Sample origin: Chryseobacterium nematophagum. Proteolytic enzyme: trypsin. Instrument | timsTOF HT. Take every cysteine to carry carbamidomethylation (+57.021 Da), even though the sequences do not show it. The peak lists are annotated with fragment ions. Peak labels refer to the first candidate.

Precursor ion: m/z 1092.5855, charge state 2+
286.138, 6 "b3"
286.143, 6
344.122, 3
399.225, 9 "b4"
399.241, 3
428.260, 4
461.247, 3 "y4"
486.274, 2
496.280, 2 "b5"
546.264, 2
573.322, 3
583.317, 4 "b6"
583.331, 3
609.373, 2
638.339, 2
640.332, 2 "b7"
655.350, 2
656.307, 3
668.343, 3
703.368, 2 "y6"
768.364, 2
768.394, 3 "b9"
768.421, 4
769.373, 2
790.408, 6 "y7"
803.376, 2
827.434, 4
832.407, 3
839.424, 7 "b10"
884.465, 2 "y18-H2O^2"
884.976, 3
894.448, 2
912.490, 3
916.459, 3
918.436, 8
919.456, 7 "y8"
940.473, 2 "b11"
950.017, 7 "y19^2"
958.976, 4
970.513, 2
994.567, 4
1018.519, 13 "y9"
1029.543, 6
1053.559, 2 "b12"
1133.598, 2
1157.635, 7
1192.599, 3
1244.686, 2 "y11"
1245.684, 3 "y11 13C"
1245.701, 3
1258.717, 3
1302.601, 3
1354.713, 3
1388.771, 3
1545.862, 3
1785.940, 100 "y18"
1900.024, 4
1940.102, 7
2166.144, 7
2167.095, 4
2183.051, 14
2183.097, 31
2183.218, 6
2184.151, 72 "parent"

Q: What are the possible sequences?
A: DGLIPSGGAATLIVESLESAQR
Assignment confidence: 0.99

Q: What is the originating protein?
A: 3-oxoacyl-[acyl-carrier-protein] synthase 1 (D1632_00815, A0A3M7LEP5), residues 227 to 248 (other genes whose proteins hold it: 1).

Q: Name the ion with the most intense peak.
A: Identity of m/z 1785.940: y18 - the last 18 residues (PSGGAATLIVESLESAQR), charge 1+.

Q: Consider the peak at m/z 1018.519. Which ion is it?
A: mz=1018.519; ion=y9; description=the last 9 residues (VESLESAQR), charge 1+

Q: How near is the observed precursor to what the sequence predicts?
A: That is an error of +6.0 ppm, since the calculated m/z is 1092.5790.